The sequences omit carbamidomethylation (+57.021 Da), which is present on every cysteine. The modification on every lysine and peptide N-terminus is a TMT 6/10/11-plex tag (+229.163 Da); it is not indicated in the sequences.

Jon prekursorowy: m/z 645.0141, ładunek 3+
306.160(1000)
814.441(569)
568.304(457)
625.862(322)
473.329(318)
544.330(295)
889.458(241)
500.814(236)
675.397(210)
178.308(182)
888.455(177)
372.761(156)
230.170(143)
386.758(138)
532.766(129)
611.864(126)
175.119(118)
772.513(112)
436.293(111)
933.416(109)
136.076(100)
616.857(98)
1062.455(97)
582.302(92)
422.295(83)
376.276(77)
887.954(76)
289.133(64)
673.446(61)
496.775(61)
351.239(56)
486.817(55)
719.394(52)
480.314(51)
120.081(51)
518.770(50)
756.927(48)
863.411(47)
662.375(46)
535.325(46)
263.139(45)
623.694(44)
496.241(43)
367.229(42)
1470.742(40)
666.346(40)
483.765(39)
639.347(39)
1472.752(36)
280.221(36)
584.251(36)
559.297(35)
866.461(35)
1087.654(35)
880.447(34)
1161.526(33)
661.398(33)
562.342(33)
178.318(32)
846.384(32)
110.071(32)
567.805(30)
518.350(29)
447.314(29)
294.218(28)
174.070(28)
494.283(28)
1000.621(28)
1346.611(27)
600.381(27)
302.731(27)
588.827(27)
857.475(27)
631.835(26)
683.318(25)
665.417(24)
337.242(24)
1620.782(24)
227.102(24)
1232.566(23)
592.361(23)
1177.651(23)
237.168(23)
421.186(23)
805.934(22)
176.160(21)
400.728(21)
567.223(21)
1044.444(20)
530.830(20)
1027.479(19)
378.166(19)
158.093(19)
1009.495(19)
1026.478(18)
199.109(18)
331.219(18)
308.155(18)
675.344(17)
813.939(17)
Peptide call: KNAVESYVYDMR
Confidence in the match: 99%
Mods: only the fixed ones | Chemical formula: C80[13C]8H139N19[15N]2O25S | Calculated mass: 1932.0181 Da | Precursor mass error: +1.2 ppm | Bond coverage: 11 of 11 | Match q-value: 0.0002
Ion assignments:
| m/z | ion |
|---|---|
| 175.119 | y1 |
| 306.160 | y2 |
| 421.186 | y3 |
| 584.251 | y4 |
| 683.318 | y5 |
| 846.384 | y6 |
| 933.416 | y7 |
| 1062.455 | y8 |
| 1161.526 | y9 |
| 1232.566 | y10 |
| 1346.611 | y11 |
| 294.218 | b1²⁺ |
| 351.239 | b2²⁺ |
| 772.513 | b3 |
| 386.758 | b3²⁺ |
| 436.293 | b4²⁺ |
| 1000.621 | b5 |
| 500.814 | b5²⁺ |
| 1087.654 | b6 |
| 544.330 | b6²⁺ |
| 625.862 | b7²⁺ |
| 675.397 | b8²⁺ |
| 756.927 | b9²⁺ |
| 814.441 | b10²⁺ |
| 158.093 | y1-NH3 |
| 289.133 | y2-NH3 |
| 567.223 | y4-NH3 |
| 1044.444 | y8-H2O |
| 535.325 | b6-H2O²⁺ |
| 616.857 | b7-H2O²⁺ |
| 805.934 | b10-NH3²⁺ |
| 263.139 | int. YV |
| 378.166 | int. VYD |
| 136.076 | imm Y |
| 230.170 | cleaved tag |

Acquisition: Material from Arabidopsis thaliana was analysed. Seedlings lysed in urea/SDS buffer, FASP digestion, TMT6 labelling, offline pre-fractionation on Ultimate 3000, nano-LC-MS/MS on Orbitrap Fusion Lumos with EASY-nLC; Proteome Discoverer 2.1 and Scaffold Q+. The digest was prepared with trypsin. Instrument = Orbitrap Fusion Lumos; fragmentation = HCD.